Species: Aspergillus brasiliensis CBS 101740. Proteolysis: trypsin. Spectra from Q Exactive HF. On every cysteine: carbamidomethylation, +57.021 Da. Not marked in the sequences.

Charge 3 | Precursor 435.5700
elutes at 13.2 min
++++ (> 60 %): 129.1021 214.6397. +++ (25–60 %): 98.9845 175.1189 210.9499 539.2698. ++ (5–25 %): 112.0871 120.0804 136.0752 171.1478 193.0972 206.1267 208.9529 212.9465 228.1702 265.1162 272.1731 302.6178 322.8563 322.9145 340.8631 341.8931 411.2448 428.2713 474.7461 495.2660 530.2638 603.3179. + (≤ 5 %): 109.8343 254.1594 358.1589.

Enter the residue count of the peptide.
10 amino acid residues.

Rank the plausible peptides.
VKEYIEDPRR (firm)

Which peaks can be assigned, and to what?
immonium R-17 at 112.09; immonium Y at 136.08; y(1) at 175.12; y(3)-17^2 at 206.13; y(3)^2 at 214.64; b(2) at 228.17; PR internal at 254.16; IED internal at 358.16; y(3)-17 at 411.24; y(3) at 428.27; y(7)^2 at 474.75; y(8)-18^2 at 530.26; y(8)^2 at 539.27; y(9)^2 at 603.32

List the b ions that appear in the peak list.
b2.

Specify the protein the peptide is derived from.
dihydrolipoyllysine-residue succinyltransferase (ASPBRDRAFT_114959, A0A1L9V3A7), residues 453 to 462.

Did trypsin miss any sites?
2, after K2 and R9.

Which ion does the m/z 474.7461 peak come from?
m/z 474.7461 is labelled y(7)^2, which refers to the last 7 residues (YIEDPRR), charge 2+.